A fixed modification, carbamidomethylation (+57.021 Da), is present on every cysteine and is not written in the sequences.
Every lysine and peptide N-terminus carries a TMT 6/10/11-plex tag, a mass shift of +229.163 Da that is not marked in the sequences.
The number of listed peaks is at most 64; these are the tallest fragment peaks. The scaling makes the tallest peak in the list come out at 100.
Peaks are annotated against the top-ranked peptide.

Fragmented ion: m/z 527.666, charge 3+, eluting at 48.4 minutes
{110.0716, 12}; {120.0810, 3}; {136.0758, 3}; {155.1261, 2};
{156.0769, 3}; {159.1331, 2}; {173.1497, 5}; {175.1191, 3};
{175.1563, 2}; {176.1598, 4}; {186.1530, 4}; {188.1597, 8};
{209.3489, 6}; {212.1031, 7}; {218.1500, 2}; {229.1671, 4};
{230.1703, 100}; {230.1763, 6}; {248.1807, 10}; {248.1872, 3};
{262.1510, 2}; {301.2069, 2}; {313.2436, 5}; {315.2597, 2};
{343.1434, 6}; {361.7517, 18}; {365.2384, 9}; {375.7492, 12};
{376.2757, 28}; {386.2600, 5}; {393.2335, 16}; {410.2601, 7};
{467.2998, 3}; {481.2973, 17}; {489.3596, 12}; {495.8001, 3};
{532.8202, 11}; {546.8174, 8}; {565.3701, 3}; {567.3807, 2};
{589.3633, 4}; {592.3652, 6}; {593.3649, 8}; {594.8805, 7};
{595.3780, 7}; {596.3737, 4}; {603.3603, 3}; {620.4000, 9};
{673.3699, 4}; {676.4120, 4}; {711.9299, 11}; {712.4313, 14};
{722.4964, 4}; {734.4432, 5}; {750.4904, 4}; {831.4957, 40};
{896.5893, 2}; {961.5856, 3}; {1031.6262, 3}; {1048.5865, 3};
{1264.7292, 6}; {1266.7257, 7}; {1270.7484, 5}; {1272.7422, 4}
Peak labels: y_1 at 376.28, y_2 at 489.36, y_3 at 620.40, y_4 at 734.44, y_5 at 831.50, y_6++ at 594.88, b_1 at 393.23, b_2 at 750.49, b_2++ at 375.75, b_4 at 961.59, b_4++ at 481.30, b_5++ at 546.82, b_6++ at 603.36, a_1 at 365.24, a_2 at 722.50, PNM internal at 343.14, imm. Y at 136.08, whole tag at 230.17, y_6++ isotope at 595.38
Match: YKPNMIK (confident, 99%)
Modifications: only the fixed ones | Theoretical neutral mass: 1579.9729 Da | Bond coverage: 6 of 6 | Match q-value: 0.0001 | Protein match: Phosphoribosyltransferase domain-containing protein 1 (PRTFDC1, Q9NRG1) | Protein positions: 160-166

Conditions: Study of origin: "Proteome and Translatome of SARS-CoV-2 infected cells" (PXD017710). Origin (species): Homo sapiens. Recorded for this sample: run type: fraction series; material: cells; fraction: 8. Protease: trypsin. Which instrument and fragmentation? Q Exactive HF and HCD.